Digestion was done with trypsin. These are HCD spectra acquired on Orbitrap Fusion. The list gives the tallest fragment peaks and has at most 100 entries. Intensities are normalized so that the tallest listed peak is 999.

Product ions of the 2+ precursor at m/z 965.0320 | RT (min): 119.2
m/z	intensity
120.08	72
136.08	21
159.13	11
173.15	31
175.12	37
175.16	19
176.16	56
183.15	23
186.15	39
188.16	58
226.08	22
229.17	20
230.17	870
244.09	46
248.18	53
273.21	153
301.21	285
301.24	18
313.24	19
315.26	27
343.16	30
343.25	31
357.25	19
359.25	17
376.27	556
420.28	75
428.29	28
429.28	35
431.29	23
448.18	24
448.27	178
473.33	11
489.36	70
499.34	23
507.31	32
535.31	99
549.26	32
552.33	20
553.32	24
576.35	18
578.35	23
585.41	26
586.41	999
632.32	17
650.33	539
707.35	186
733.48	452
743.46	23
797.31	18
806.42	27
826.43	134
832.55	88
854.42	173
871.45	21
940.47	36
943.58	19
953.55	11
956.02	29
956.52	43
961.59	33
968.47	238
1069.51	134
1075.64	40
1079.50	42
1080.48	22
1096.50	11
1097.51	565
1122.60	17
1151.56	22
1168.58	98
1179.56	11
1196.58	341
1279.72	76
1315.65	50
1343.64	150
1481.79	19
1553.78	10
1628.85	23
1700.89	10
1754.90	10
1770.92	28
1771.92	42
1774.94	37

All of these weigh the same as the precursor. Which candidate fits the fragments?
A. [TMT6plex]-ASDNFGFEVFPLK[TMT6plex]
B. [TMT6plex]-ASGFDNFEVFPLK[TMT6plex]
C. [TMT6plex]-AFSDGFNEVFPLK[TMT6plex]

The answer is [TMT6plex]-AFSDGFNEVFPLK[TMT6plex], option C.

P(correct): 99%
Labelled peaks: 120.08 immonium F | 226.08 internal NE-H2O | 230.17 cleaved tag | 244.09 internal NE | 273.21 a(1) | 301.21 b(1) | 343.16 internal NEV | 359.25 y(1)-NH3 | 376.27 y(1) | 420.28 a(2) | 448.18 internal GFNE | 448.27 b(2) | 489.36 y(2) | 507.31 a(3) | 535.31 b(3) | 586.41 y(3) | 632.32 b(4)-H2O | 650.33 b(4) | 707.35 b(5) | 733.48 y(4) | 826.43 a(6) | 832.55 y(5) | 854.42 b(6) | 940.47 a(7) | 943.58 y(6)-H2O | 956.02 precursor-H2O²⁺ | 956.52 precursor-NH3²⁺ | 961.59 y(6) | 968.47 b(7) | 1069.51 a(8) | 1075.64 y(7) | 1079.50 b(8)-H2O | 1080.48 b(8)-NH3 | 1097.51 b(8) | 1168.58 a(9) | 1179.56 b(9)-NH3 | 1196.58 b(9) | 1279.72 y(9) | 1315.65 a(10) | 1343.64 b(10) | 1481.79 y(11) | 1553.78 b(12) | 1628.85 y(12)